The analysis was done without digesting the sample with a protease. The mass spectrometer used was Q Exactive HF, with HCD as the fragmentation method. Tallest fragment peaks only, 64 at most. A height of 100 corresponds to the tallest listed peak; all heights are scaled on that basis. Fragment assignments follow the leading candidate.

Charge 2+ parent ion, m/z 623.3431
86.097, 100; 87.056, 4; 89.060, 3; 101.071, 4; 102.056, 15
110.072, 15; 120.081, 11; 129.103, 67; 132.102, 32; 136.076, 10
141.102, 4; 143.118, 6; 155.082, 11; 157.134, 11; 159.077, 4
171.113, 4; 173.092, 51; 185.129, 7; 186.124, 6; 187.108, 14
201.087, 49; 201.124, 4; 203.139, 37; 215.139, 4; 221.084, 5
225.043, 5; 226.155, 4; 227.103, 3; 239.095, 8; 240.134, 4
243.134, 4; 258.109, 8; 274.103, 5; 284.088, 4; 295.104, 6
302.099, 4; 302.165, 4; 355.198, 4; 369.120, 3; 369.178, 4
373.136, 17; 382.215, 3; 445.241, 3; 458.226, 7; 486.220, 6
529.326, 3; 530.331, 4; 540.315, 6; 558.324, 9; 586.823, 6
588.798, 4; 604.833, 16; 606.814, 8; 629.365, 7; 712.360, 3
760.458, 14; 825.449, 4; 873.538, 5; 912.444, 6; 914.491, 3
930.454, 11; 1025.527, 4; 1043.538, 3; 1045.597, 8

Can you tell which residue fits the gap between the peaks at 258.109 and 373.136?
The two peaks differ by 115.027; this matches aspartate (D), residue mass 115.027.

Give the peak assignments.
- 132.102: y1
- 203.139: y2
- 760.458: y8
- 873.538: y9
- 1045.597: y11
- 201.087: b2
- 258.109: b3
- 373.136: b4
- 486.220: b5
- 930.454: b10
- 1043.538: b11
- 185.129: y2-H2O
- 912.444: b10-H2O
- 1025.527: b11-H2O
- 173.092: a2
- 458.226: a5
- 143.118: int. IG-CO
- 159.077: int. TG
- 171.113: int. IG
- 186.124: int. GK
- 215.139: int. TI
- 284.088: int. EGD-H2O
- 302.099: int. EGD
- 86.097: imm. L/I
- 102.056: imm. E

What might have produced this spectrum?
AEGDIGKTGTIAL
Confidence in the match: 99%

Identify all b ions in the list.
b2, b3, b4, b5, b10 and b11.

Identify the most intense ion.
The peak at m/z 86.097 is assigned to imm. L/I, which represents the immonium ion of leucine or isoleucine.